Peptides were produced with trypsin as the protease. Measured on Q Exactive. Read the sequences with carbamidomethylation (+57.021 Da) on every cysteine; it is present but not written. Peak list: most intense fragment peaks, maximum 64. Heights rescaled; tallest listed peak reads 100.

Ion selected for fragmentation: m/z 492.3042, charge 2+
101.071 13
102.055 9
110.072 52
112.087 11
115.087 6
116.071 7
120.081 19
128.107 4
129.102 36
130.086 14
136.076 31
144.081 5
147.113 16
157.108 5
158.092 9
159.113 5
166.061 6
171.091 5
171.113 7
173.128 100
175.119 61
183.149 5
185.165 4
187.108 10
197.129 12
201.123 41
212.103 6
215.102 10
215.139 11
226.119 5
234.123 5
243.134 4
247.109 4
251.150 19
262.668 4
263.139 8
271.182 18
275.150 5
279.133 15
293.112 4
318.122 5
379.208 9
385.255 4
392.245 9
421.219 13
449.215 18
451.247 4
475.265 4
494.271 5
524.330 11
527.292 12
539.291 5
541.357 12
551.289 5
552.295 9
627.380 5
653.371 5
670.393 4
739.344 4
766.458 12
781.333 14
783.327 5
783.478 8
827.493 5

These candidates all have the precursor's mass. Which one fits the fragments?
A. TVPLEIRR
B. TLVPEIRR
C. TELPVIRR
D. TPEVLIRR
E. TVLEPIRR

The answer is E. Counting the matched b and y ions gives 4 for A, 3 for B, 1 for C, 1 for D and 7 for E.

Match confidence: 0.95
Peak labels:
| m/z | ion |
|---|---|
| 102.055 | immonium E |
| 112.087 | immonium R-NH3 |
| 157.108 | y1-H2O |
| 158.092 | y1-NH3 |
| 173.128 | a2 |
| 175.119 | y1 |
| 201.123 | b2 |
| 262.668 | y4-NH3++ |
| 271.182 | y4++ |
| 392.245 | y6++ |
| 524.330 | y4-NH3 |
| 541.357 | y4 |
| 653.371 | y5-NH3 |
| 670.393 | y5 |
| 766.458 | y6-NH3 |
| 783.478 | y6 |